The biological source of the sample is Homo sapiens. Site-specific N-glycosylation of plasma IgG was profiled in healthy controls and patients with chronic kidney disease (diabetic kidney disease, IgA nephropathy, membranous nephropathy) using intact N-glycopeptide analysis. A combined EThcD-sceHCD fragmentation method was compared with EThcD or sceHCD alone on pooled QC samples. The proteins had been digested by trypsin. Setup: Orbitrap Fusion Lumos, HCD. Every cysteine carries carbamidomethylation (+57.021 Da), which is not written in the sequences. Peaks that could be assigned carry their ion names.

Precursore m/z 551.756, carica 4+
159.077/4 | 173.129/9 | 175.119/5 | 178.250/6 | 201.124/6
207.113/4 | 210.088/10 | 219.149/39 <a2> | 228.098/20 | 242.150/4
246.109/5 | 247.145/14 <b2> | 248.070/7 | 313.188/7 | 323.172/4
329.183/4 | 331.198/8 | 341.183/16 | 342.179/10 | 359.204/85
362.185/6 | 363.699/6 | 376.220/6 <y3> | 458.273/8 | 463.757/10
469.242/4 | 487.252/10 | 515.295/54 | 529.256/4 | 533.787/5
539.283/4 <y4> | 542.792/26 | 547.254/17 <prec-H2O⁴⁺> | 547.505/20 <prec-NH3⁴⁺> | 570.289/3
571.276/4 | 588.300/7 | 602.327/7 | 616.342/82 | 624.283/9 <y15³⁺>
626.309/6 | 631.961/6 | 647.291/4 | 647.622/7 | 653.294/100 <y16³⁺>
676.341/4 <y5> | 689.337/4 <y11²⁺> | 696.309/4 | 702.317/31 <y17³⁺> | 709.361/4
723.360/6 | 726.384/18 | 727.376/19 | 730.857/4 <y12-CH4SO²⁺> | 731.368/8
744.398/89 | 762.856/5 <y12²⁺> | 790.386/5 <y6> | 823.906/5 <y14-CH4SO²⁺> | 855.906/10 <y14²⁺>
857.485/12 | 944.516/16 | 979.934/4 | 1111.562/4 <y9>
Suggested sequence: VFSCSVM(ox)HEALHNHYTQK
Match confidence: 0.99
Runners-up: none
Mods: oxidation on M7 | Matched intensity: 30% | Precursor neutral mass: 2202.995 Da | Order taken from the database: S5-V6, H8-E9, A10-H12, T16-K18